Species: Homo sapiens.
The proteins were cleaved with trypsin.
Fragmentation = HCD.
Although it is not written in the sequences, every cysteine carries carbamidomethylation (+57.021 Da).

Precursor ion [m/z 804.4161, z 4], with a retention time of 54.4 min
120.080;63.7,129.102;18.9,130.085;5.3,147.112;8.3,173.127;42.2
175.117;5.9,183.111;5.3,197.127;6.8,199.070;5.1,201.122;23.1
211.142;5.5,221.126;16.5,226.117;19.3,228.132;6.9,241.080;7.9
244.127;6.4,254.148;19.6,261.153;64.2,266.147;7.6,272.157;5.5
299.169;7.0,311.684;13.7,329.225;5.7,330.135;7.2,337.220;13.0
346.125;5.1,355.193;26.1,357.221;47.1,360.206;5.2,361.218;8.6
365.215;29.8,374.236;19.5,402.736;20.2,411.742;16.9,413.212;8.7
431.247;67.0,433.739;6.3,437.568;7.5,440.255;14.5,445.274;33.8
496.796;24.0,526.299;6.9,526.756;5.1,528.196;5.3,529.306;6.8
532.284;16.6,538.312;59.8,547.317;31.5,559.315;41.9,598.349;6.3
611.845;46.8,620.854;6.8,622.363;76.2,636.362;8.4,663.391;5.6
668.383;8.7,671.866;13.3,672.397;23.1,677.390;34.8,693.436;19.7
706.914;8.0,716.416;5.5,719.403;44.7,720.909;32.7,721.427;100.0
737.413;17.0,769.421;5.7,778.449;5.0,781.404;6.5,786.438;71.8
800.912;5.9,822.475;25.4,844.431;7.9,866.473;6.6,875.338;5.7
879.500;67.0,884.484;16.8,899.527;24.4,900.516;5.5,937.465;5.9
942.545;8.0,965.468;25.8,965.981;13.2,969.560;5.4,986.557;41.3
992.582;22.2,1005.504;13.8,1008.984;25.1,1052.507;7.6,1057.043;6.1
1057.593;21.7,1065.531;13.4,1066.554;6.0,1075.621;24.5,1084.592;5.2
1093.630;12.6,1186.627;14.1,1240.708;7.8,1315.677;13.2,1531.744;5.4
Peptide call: RTVPPAVTGITFLSGGQSEEEASINLNAINK via the M+1 peak
P(correct): 0.85
Lower-ranked matches: none found
Mods: none | Chemical formula: C139H229N39O48 | Monoisotopic mass: 3212.6677 Da | Species: Homo sapiens | Residues whose order the peaks leave open: R1-V3, P4-A6, G15-Q17, S18-E19
Fragment assignments: 147.11 = y1, 261.15 = y2, 374.24 = y3, 445.27 = y4, 559.32 = y5, 672.40 = y6, 786.44 = y7, 899.53 = y8, 986.56 = y9, 1057.59 = y10, 529.31 = y10++, 1186.63 = y11, 1315.68 = y12, 1531.74 = y14, 357.22 = b3, 622.36 = b6, 311.68 = b6++, 721.43 = b7, 361.22 = b7++, 822.48 = b8, 411.74 = b8++, 879.50 = b9, 440.26 = b9++, 992.58 = b10, 496.80 = b10++, 1093.63 = b11, 547.32 = b11++, 1240.71 = b12, 620.85 = b12++, 677.39 = b13++, 720.91 = b14++, 129.10 = y1-H2O, 130.09 = y1-NH3, 244.13 = y2-NH3, 769.42 = y7-NH3, 1052.51 = y20-NH3++, 402.74 = b8-H2O++, 431.25 = b9-H2O++, 1075.62 = b11-H2O, 538.31 = b11-H2O++, 611.85 = b12-H2O++, 668.38 = b13-H2O++, 1005.50 = b20-H2O++, 329.23 = a3, 693.44 = a7, 173.13 = TV-CO internal, 183.11 = TV-H2O internal, 197.13 = VP internal, 201.12 = TV internal, 228.13 = IN internal, 254.15 = AVT-H2O internal, 266.15 = PPA internal, 272.16 = AVT internal, 299.17 = LNA internal, 365.22 = VPPA internal, 413.21 = NLNA internal, 120.08 = imm. F